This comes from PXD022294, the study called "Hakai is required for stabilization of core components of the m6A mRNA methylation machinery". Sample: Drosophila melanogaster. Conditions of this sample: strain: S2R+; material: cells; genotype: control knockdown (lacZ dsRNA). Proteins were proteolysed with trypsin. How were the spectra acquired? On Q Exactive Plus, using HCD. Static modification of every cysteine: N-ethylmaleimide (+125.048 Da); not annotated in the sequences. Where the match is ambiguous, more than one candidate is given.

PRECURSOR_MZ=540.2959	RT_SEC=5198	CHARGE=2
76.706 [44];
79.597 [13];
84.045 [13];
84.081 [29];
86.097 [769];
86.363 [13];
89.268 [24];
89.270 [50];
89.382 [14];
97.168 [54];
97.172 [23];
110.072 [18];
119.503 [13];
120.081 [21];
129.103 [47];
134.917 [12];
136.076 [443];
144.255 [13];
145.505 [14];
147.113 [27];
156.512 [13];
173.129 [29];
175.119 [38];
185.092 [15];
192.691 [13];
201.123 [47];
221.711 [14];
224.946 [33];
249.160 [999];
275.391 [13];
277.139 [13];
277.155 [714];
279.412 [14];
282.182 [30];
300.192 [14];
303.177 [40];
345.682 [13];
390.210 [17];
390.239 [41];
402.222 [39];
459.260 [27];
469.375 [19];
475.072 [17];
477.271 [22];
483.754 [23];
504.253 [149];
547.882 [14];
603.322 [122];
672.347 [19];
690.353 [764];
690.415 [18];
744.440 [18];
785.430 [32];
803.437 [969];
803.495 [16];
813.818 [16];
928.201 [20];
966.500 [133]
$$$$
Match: IYISVNSGAR, near certain, 99%
Formula: C47H78N14O15; Precursor mass error: +0.1 ppm; Share of listed intensity explained: 89%; Cleavages seen: 8 of 9; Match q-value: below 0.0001; Species: Drosophila melanogaster; Order not fixed by the main ion series: G8-A9
Annotation: 175.119 [y1] | 303.177 [y3] | 390.210 [y4] | 504.253 [y5] | 603.322 [y6] | 690.353 [y7] | 345.682 [y7^2+] | 803.437 [y8] | 402.222 [y8^2+] | 966.500 [y9] | 483.754 [y9^2+] | 277.155 [b2] | 390.239 [b3] | 477.271 [b4] | 672.347 [y7-18] | 785.430 [y8-18] | 459.260 [b4-18] | 249.160 [a2] | 173.129 [int IS-28] | 201.123 [int IS] | 282.182 [int ISV-18] | 300.192 [int ISV] | 86.097 [imm L/I] | 136.076 [imm Y]